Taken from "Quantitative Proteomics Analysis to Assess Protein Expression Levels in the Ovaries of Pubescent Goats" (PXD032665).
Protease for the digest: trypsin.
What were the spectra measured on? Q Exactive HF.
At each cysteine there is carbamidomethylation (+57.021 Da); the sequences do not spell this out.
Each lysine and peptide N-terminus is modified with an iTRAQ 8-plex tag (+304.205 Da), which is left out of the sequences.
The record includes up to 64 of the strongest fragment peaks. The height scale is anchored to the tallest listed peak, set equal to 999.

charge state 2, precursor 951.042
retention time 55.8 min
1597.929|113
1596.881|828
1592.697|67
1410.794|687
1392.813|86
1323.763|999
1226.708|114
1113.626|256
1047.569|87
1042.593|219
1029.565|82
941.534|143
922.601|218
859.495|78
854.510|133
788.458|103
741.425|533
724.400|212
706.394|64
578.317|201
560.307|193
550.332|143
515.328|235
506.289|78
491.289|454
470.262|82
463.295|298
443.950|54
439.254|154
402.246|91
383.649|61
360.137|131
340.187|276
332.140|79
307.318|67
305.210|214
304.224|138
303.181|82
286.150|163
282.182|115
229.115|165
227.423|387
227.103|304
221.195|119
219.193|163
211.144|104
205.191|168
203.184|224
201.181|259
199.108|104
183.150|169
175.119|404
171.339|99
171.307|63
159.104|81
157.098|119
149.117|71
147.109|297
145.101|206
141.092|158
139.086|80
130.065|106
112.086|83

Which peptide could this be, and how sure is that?
1. WSPIATSLPELVQR - 99%

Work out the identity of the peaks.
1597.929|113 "?"
1596.881|828 "?"
1592.697|67 "?"
1410.794|687 "y13"
1392.813|86 "?"
1323.763|999 "y12"
1226.708|114 "y11"
1113.626|256 "y10"
1047.569|87 "b7"
1042.593|219 "y9"
1029.565|82 "b7-H2O"
941.534|143 "y8"
922.601|218 "?"
859.495|78 "b5"
854.510|133 "y7"
788.458|103 "b4"
741.425|533 "y6"
724.400|212 "y6-NH3"
706.394|64 "?"
578.317|201 "b2"
560.307|193 "b2-H2O"
550.332|143 "a2"
515.328|235 "y4"
506.289|78 "?"
491.289|454 "b1"
470.262|82 "internal ELVQ"
463.295|298 "a1"
443.950|54 "?"
439.254|154 "internal PELV"
402.246|91 "y3"
383.649|61 "?"
360.137|131 "?"
340.187|276 "internal LPE"
332.140|79 "?"
307.318|67 "?"
305.210|214 "intact tag"
304.224|138 "?"
303.181|82 "y2"
286.150|163 "y2-NH3"
282.182|115 "internal PIA"
229.115|165 "?"
227.423|387 "?"
227.103|304 "internal PE"
221.195|119 "?"
219.193|163 "?"
211.144|104 "internal PI"
205.191|168 "?"
203.184|224 "?"
201.181|259 "?"
199.108|104 "internal PE-CO"
183.150|169 "internal PI-CO"
175.119|404 "y1"
171.339|99 "?"
171.307|63 "?"
159.104|81 "?"
157.098|119 "?"
149.117|71 "?"
147.109|297 "?"
145.101|206 "?"
141.092|158 "?"
139.086|80 "?"
130.065|106 "?"
112.086|83 "imm R-NH3"